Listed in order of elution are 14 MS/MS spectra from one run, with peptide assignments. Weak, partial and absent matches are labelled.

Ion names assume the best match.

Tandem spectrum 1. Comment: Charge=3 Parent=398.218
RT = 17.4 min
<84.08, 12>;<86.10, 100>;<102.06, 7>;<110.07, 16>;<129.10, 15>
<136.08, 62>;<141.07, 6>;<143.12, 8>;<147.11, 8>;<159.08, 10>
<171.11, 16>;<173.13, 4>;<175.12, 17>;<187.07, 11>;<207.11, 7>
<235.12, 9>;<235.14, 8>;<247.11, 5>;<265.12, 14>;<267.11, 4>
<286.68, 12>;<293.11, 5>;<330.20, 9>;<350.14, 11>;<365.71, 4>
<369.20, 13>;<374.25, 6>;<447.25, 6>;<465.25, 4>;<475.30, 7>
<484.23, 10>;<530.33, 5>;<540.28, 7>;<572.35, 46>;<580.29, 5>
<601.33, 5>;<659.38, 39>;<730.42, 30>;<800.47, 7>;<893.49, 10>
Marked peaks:
- immonium K-NH3, 84.08
- immonium L/I, 86.10
- immonium Y, 136.08
- AS-H2O internal, 141.07
- a2, 143.12
- AS internal, 159.08
- b2, 171.11
- y1, 175.12
- GQ[+0.9840] internal, 187.07
- Q[+0.9840]Y-CO internal, 265.12
- y5++, 286.68
- Q[+0.9840]Y internal, 293.11
- y6++, 330.20
- GQ[+0.9840]Y internal, 350.14
- y7++, 365.71
- y3, 374.25
- y8++, 447.25
- y4, 475.30
- y10++, 540.28
- y5, 572.35
- y6, 659.38
- y7, 730.42
- y8, 893.49
Hits:
  LGQ[+0.9840]YASPTAKR (confidence 90%)
  LGQYASPTAKR with an M+1 precursor (confidence 10%)
The extra dalton could be deamidation or an isotope peak.
Order taken from the database: A9-K10

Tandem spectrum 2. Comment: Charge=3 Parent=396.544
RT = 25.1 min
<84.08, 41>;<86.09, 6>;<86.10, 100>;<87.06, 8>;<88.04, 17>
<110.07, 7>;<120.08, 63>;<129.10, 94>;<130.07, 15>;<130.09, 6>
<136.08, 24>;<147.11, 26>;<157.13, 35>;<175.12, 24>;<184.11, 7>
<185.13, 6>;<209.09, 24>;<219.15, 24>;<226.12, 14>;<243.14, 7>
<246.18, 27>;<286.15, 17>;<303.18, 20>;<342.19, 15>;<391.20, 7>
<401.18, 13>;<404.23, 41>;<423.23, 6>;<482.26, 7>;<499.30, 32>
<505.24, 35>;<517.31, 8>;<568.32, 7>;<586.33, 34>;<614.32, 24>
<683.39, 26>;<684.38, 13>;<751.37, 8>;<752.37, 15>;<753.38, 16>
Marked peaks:
- immonium K-NH3, 84.08
- immonium L/I, 86.10
- a1, 87.06
- immonium D, 88.04
- immonium F, 120.08
- y1, 175.12
- b2-NH3, 226.12
- b2, 243.14
- y2-NH3, 286.15
- y2, 303.18
- y6++, 342.19
- y7-NH3++, 391.20
- y3, 404.23
- y4-H2O, 499.30
- b4, 505.24
- y4, 517.31
- y5-H2O, 568.32
- y5, 586.33
- y6, 683.39
Hits:
  NKFDPS[-18.0106]LTQR (confidence 85%)
Order taken from the database: N1-K2, F3-D4

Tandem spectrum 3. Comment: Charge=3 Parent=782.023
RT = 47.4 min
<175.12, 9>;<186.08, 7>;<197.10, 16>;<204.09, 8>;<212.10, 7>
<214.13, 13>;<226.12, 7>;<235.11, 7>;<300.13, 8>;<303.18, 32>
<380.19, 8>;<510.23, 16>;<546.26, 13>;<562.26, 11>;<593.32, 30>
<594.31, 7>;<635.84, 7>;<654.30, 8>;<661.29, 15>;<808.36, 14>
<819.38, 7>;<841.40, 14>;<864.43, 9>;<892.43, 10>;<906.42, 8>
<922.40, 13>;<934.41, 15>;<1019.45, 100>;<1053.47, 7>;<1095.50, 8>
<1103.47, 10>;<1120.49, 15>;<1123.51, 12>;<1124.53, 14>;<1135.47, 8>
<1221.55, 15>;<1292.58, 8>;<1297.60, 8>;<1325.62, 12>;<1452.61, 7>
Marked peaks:
- y1, 175.12
- b2-NH3, 197.10
- PN internal, 212.10
- b2, 214.13
- PQ internal, 226.12
- PW[+15.9949] internal, 300.13
- y2, 303.18
- PGPQ internal, 380.19
- y8++, 510.23
- y4, 546.26
- b10++, 562.26
- b6, 593.32
- b12-H2O++, 654.30
- y5, 661.29
- y6, 808.36
- b8, 892.43
- y7, 922.40
- y8, 1019.45
- y9-NH3, 1103.47
- y9, 1120.49
- b10, 1123.51
- y10, 1221.55
- y11, 1292.58
- b12, 1325.62
- y12, 1452.61
Hits:
  GRPGPQPW[+15.9949]C[+57.0215]ATTPNFDQDQR (confidence 65%)

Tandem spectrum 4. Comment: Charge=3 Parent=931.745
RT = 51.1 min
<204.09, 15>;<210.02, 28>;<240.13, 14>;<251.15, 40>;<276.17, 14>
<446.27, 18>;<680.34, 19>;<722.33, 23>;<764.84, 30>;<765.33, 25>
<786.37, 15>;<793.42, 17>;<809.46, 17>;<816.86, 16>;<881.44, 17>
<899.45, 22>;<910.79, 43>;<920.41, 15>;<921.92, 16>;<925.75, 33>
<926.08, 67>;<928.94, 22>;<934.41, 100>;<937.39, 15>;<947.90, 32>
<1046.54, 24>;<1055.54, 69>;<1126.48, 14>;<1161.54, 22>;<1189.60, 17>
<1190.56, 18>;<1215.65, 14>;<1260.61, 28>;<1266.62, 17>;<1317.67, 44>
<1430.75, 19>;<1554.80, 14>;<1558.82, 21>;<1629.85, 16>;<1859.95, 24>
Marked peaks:
- y2, 276.17
- y6, 722.33
- b15++, 816.86
- y17-NH3++, 920.41
- b17-NH3++, 921.92
- p-H2O+++, 925.75
- p-NH3+++, 926.08
- y17++, 928.94
- y8, 934.41
- b8, 937.39
- y20++, 1126.48
- y10, 1161.54
Hits:
  EGVQKEDIPPADLSDQVPDTESETR plus a calcium ion in place of two protons (+37.947 Da), site not determined (confidence 40%)

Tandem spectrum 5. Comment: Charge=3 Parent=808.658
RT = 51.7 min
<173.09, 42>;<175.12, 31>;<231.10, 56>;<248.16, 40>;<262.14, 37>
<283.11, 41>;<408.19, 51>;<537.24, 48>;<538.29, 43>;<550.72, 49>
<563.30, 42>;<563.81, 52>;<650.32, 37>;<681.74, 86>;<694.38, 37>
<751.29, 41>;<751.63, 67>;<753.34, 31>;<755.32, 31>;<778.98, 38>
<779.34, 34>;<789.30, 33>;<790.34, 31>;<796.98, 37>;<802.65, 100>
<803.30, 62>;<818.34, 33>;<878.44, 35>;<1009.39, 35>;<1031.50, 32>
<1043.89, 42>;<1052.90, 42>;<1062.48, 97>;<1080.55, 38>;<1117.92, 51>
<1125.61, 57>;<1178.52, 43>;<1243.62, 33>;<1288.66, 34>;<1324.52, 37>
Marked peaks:
- b2, 173.09
- y2, 248.16
- y3, 408.19
- y4, 537.24
- y9++, 550.72
- y5, 650.32
- b7, 789.30
- p-H2O+++, 802.65
- y14++, 818.34
- b9, 1009.39
- y18-H2O++, 1043.89
- y18++, 1052.90
- y19-NH3++, 1117.92
- b12, 1324.52
Hits:
  ATFGC[+57.0215]HDGYSLDGPEEIEC[+57.0215]TK and a potassium ion in place of a proton (+37.956 Da), position not fixed by the fragments (confidence 40%)

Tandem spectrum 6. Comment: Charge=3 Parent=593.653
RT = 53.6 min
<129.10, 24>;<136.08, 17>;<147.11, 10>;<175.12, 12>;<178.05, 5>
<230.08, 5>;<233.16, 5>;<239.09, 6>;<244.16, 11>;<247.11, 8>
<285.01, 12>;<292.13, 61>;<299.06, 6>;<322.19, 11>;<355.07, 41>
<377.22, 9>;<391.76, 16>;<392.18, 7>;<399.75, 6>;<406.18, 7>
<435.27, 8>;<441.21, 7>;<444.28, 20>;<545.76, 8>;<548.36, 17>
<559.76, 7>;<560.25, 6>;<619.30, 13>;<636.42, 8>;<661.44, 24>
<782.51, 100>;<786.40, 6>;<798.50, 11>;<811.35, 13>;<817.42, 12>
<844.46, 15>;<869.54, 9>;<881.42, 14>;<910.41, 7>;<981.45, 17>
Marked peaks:
- immonium Y, 136.08
- y1, 175.12
- a2, 247.11
- AHL internal, 322.19
- y6++, 399.75
- b7++, 406.18
- y3, 435.27
- y4, 548.36
- b10++, 559.76
- y5, 661.44
- y6, 798.50
- b7, 811.35
- y7, 869.54
- b8, 910.41
- b9, 981.45
Hits:
  YE[-18.0106]GGREHVAHLLFLR (confidence 40%)
  YEGGRE[-18.0106]HVAHLLFLR (confidence 40%)
The site of the modification is ambiguous.

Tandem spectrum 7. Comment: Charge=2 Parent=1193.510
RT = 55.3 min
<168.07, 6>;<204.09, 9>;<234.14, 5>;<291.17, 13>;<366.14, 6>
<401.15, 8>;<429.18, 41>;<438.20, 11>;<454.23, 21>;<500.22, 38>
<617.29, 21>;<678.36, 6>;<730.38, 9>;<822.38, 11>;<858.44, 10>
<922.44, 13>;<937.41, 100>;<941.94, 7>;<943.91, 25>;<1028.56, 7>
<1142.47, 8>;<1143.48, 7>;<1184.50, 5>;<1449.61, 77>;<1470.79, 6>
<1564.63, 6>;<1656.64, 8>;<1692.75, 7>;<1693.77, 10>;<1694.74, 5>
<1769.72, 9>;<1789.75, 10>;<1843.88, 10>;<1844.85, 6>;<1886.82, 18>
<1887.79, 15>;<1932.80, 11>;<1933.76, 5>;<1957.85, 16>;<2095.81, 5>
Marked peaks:
- y2, 234.14
- y3, 291.17
- b4, 429.18
- PPQD internal, 438.20
- y4, 454.23
- b5, 500.22
- y5, 617.29
- y6, 730.38
- b8, 822.38
- y8, 858.44
- b9, 937.41
- y17++, 943.91
- p-H2O++, 1184.50
- y13, 1449.61
- y14, 1564.63
- b16, 1656.64
- b17, 1769.72
- y16, 1789.75
- y17, 1886.82
- b18, 1932.80
- y18, 1957.85
Hits:
  M[+15.9949]LAD[-18.0106]APPQDPSC[+57.0215]C[+57.0215]SGALYYGSK (confidence 85%)
Order taken from the database: M1-D4, P7-Q8, P10-S14, G15-A16, S21-K22

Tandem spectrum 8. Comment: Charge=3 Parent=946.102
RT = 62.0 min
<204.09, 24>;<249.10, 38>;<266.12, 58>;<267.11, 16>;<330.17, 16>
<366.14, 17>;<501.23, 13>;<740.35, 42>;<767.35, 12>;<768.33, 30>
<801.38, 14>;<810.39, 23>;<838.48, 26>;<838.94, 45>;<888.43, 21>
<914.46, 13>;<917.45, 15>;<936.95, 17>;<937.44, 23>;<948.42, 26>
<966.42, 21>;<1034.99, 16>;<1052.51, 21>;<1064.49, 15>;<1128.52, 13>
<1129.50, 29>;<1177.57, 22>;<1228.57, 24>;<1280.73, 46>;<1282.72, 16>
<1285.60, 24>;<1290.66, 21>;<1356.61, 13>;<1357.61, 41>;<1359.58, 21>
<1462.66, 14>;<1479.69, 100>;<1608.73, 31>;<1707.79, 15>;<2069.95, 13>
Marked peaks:
- b2-NH3, 249.10
- b2, 266.12
- y12++, 740.35
- b6, 768.33
- y6, 810.39
- b8-H2O, 948.42
- b8, 966.42
- y17++, 1034.99
- y8, 1052.51
- b9, 1129.50
- b10, 1228.57
- b11, 1357.61
- y12-NH3, 1462.66
- y12, 1479.69
- y13, 1608.73
- y14, 1707.79
Hits:
  HQPQ[+0.9840]EFPTYVEPTNDEIC[+57.0215]EAFRK (confidence 65%)
  HQ[+0.9840]PQEFPTYVEPTNDEIC[+57.0215]EAFRK (confidence 20%)
The site of the modification is ambiguous.

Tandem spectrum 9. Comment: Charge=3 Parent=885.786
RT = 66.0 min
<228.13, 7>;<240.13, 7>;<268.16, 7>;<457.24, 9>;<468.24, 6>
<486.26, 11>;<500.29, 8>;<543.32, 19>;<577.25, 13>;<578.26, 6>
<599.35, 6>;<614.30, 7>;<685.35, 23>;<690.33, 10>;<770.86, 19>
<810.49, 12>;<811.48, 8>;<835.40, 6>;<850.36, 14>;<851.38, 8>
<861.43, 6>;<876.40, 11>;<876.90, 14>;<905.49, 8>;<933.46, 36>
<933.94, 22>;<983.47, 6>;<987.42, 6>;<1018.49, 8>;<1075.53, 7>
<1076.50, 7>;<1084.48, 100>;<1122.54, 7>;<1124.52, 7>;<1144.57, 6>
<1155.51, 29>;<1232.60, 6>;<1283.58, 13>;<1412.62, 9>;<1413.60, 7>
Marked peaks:
- y15++, 861.43
- y10, 1122.54
- b11, 1144.57
Hits:
  YVRPGGGFVPNFQLFEKGDVNGEK with an M+1 precursor (confidence 60%)

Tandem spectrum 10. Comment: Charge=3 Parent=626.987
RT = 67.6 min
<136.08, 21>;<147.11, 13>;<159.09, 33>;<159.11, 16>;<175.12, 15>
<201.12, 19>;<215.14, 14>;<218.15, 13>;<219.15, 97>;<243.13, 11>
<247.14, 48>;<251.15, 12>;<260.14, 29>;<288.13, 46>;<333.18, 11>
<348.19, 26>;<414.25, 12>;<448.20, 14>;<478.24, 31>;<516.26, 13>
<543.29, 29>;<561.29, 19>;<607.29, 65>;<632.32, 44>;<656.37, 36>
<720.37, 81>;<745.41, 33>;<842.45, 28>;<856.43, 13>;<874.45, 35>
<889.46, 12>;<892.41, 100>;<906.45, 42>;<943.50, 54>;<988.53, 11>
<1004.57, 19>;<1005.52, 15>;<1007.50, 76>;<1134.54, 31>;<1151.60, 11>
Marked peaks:
- immonium Y, 136.08
- y1, 147.11
- y2-NH3, 201.12
- y2, 218.15
- y3, 333.18
- y4, 448.20
- y5, 561.29
- y6, 632.32
- y7, 745.41
- y8-H2O, 856.43
- y8, 874.45
- b7, 892.41
- b9, 1134.54
Hits:
  YRITENDIQ[+0.9840]IALDDAK (confidence 40%)

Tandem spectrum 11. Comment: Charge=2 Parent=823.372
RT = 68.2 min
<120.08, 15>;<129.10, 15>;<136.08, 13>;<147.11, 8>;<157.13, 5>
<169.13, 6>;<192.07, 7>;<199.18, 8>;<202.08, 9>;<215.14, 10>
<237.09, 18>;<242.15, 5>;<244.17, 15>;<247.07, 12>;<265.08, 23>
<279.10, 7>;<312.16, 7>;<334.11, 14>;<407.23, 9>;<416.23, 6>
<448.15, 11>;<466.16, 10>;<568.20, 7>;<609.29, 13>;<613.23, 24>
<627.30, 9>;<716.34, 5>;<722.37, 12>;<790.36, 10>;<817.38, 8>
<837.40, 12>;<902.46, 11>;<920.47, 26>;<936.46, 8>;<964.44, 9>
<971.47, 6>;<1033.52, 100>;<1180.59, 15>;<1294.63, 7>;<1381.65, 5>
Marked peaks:
- immonium F, 120.08
- y1-H2O, 129.10
- immonium Y, 136.08
- y1, 147.11
- SN internal, 202.08
- a2, 237.09
- y2, 244.17
- b2-H2O, 247.07
- b2, 265.08
- DY internal, 279.10
- PVD internal, 312.16
- b3-H2O, 334.11
- y3, 407.23
- b4-H2O, 448.15
- b4, 466.16
- y5, 609.29
- b5, 613.23
- PVDLSD internal, 627.30
- y6, 722.37
- y7, 837.40
- y8, 936.46
- y9, 1033.52
- y10, 1180.59
- y11, 1294.63
- y12, 1381.65
Hits:
  M[+31.9898]TSNFPVDLSDYPK (confidence 85%)
Order taken from the database: M1-T2, S10-D11

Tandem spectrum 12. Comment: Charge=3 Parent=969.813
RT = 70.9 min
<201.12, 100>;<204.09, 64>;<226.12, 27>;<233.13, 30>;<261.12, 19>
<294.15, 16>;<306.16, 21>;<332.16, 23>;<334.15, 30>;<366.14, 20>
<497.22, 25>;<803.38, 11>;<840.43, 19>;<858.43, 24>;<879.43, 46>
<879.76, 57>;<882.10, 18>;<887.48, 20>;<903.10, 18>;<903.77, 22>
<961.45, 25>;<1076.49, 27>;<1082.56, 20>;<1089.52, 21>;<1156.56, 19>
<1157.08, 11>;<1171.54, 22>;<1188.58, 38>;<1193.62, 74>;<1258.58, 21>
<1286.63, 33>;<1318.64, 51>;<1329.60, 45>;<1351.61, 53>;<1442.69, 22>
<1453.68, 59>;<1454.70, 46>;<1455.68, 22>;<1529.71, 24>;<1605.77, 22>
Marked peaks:
- b2, 201.12
- y2, 294.15
- APY internal, 332.16
- y7, 840.43
- y23+++, 903.10
- b10, 1076.49
- y9, 1082.56
- y20++, 1188.58
- y22-CH4SO++, 1286.63
- y22++, 1318.64
Hits:
  SLAPYAQDTQ[+0.9840]EKLNHQLEGLTFQM[+15.9949]K (confidence 25%)
  SLAPYAQ[+0.9840]DTQEKLNHQLEGLTFQM[+15.9949]K (confidence 25%)
  SLAPYAQDTQEKLNHQ[+0.9840]LEGLTFQM[+15.9949]K (confidence 20%)
  SLAPYAQDTQEKLN[+0.9840]HQLEGLTFQM[+15.9949]K (confidence 15%)
The site of the modification is ambiguous.

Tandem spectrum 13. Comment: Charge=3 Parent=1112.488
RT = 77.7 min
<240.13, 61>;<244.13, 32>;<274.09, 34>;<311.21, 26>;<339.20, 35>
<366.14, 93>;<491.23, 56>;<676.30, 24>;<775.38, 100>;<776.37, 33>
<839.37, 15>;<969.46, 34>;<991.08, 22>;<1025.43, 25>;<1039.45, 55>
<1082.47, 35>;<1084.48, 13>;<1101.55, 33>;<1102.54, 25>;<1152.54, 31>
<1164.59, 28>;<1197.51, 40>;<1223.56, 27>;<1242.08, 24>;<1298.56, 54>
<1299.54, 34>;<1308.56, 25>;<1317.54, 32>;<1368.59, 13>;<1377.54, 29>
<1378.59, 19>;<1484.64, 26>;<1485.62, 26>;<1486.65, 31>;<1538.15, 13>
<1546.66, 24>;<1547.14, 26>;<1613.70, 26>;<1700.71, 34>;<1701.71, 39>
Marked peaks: no ion series assigned
Hits: unknown

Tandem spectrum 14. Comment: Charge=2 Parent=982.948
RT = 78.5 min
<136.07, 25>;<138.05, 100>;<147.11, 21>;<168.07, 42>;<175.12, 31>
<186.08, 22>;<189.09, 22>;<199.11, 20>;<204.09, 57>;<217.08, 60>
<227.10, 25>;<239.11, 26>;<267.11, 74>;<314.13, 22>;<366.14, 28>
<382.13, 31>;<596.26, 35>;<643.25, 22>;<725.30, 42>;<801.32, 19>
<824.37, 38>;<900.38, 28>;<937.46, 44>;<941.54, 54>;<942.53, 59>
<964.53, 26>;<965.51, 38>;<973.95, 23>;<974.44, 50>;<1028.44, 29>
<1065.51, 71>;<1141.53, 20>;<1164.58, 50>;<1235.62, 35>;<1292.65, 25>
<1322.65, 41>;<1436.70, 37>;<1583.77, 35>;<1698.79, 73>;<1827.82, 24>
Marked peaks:
- y1, 175.12
- a2, 239.11
- b2, 267.11
- b3, 382.13
- y4, 596.26
- b5, 643.25
- y5, 725.30
- b7, 801.32
- y6, 824.37
- b8, 900.38
- y7, 937.46
- p-H2O++, 973.95
- p-NH3++, 974.44
- b9, 1028.44
- y8, 1065.51
- b10, 1141.53
- y9, 1164.58
- y10, 1235.62
- y11, 1322.65
- y12, 1436.70
- y13, 1583.77
- y14, 1698.79
- y15, 1827.82
Hits:
  HQ[+0.9840]DFNSAVQLVENFC[+57.0215]R (confidence 98%)
Order taken from the database: N13-C15

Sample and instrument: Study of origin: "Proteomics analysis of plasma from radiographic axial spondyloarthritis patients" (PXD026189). Taxon: Homo sapiens. Plasma depleted of six abundant proteins (Hu6 affinity cartridge), short SDS-PAGE migration, single band excised, trypsin digestion, label-free LC-MS/MS on Q Exactive HF. Recorded for this sample: material: depleted plasma; treatment: adalimumab; clinical group: axial spondyloarthritis, non-responder. Peptides were generated by digestion with trypsin. What were the spectra measured on? Q Exactive HF.